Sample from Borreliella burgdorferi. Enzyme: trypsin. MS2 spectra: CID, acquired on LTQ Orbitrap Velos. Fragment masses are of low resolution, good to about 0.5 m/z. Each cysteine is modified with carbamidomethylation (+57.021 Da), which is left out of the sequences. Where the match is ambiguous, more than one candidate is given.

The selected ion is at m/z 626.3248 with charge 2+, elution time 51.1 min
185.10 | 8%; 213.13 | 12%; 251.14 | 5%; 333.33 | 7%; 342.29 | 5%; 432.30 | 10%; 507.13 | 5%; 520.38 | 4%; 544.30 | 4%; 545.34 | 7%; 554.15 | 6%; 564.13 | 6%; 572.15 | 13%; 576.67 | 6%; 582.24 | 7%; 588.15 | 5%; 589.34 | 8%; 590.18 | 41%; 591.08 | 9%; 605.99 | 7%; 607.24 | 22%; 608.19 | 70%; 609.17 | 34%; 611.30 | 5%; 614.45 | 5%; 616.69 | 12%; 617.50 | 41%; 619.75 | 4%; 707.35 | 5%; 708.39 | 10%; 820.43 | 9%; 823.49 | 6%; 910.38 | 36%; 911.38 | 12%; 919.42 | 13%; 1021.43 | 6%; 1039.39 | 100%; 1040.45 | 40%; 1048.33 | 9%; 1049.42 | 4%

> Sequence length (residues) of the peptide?
It has 11 residues.

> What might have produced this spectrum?
#1 VIESDYIVEGK (confidence 0.99)

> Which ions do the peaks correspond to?
mz,ion
333.33,y3
432.30,y4
545.34,y5
708.39,y6
823.49,y7
910.38,y8
1039.39,y9
520.38,y9²⁺
213.13,b2
342.29,b3
544.30,b5
707.35,b6
820.43,b7
919.42,b8
1048.33,b9
1021.43,y9-H2O
185.10,a2
617.50,prec-H2O²⁺
911.38,y8 isotope
1040.45,y9 isotope
1049.42,b9 isotope

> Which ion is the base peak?
The peak at m/z 1039.39 is assigned to y9, which represents the last 9 residues (ESDYIVEGK), charge 1+.

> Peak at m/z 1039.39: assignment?
At m/z 1039.39 the ion is y9, which denotes the last 9 residues (ESDYIVEGK), charge 1+.

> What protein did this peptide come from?
Small ribosomal subunit protein uS13 (rpsM, O51453), residues 59 to 69.

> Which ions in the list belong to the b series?
b2, b3, b5, b6, b7, b8 and b9.